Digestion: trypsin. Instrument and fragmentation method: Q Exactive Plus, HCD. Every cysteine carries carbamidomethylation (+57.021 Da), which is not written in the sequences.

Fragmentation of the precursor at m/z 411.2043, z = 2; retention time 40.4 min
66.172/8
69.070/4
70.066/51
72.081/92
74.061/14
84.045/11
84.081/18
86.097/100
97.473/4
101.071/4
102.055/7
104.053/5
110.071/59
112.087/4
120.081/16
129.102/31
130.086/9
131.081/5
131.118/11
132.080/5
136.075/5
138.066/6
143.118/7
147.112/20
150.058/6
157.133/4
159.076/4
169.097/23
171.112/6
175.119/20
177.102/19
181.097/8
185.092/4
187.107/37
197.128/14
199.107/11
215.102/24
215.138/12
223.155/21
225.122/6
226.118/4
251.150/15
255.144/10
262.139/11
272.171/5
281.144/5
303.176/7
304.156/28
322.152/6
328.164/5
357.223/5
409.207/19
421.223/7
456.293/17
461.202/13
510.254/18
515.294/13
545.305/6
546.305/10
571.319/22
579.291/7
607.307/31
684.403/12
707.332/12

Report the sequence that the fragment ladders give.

The precursor sits at m/z 411.2043 with charge 2+, so the neutral mass is 820.394 Da.

y-ion ladder, read starting at the C-terminus, from H2O plus a proton (19.018):
y1 147.112: +128.094 = K
y2 262.139: +115.027 = D
y3 409.207: +147.068 = F
y4 510.254: +101.047 = T
y5 607.307: +97.053 = P
Step from the last y ion to MH+: 214.09 = a gap consistent with D + V

That gives (214.09 Da)PTFDK; these steps do not settle the rest.

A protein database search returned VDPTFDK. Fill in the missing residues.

- VD: calculated 214.095, observed 214.09
Total: 820.397 Da calculated, 820.394 Da from the precursor.

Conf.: confident
Peak assignments: 72.081 imm V | 70.066 imm P | 187.107 a2 | 607.307 y5 | 129.102 y1-H2O | 304.156 y5 2+ | 215.102 b2 | 147.112 y1 | 409.207 y3 | 510.254 y4 | 84.081 imm K-NH3 | 120.081 imm F | 74.061 imm T | 461.202 internal-DPTF | 262.139 y2 | 130.086 y1-NH3